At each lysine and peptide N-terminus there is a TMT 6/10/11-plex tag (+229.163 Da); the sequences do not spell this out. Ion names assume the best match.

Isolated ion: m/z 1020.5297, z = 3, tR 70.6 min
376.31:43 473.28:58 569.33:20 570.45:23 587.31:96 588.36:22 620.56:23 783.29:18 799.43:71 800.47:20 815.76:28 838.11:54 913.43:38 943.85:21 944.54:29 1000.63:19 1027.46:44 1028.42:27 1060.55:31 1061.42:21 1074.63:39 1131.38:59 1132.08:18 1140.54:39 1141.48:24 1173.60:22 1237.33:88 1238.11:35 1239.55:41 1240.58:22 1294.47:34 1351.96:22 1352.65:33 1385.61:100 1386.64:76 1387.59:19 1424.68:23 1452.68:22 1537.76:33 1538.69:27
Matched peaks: 376.31 y1 +K; 473.28 y2 +P; 587.31 y3 +N; 799.43 y5 +PD; 913.43 y6 +N; 1060.55 y7 +F; 1173.60 y8 +I; 1385.61 y10 +PD; 1074.63 y17²⁺; 1351.96 y21²⁺; 783.29 b4; 1027.46 b6 +ED; 1140.54 b7 +I; 1239.55 b8 +V; 620.56 b8²⁺; 1352.65 b9 +L; 1537.76 b11 +AN; 838.11 b12²⁺ +H; 943.85 b14²⁺ +PD; 1000.63 b15²⁺ +I; 1131.38 b17²⁺ +FN; 1237.33 b19²⁺ +PD; 1294.47 b20²⁺ +N; 569.33 y3-H2O; 588.36 y3 M+1; 800.47 y5 M+1; 1028.42 b6 M+1; 1061.42 y7 M+1; 1141.48 b7 M+1; 1240.58 b8 M+1; 1386.64 y10 M+1; 1538.69 b11 M+1
First choice: QFFMEDIVLANHPDIFNPDNPK
Posterior probability: 0.99
Other candidates: nothing close
PTMs: only the fixed ones
Calculated monoisotopic mass: 3058.5628 Da
Matched intensity: 87%
Backbone bonds with an ion: 16 of 21
Protein: Double-strand break repair protein MRE11 (MRE11, P49959)
Residues: 306-327
Protein's organism: Homo sapiens
Precursor neutral mass: 3058.567 Da
Order taken from the database: F2-M4, A10-N11, P13-D14, P18-D19

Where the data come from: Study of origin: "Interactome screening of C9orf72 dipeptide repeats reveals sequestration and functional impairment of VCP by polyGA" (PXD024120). Source species: Homo sapiens. The sample: strain: HEK293T; material: cells; extract: streptavidin pull-down of biotinylated proteins; mixed conditions: BioID2 alone, BioID2-polyGP, -polyGA, -polyPA, -polyGR, -polyPR, pools. The sample was digested using trypsin. How were the spectra acquired? On Orbitrap Fusion Lumos, using CID. Fragments were measured at unit resolution, so match them within 0.5 m/z.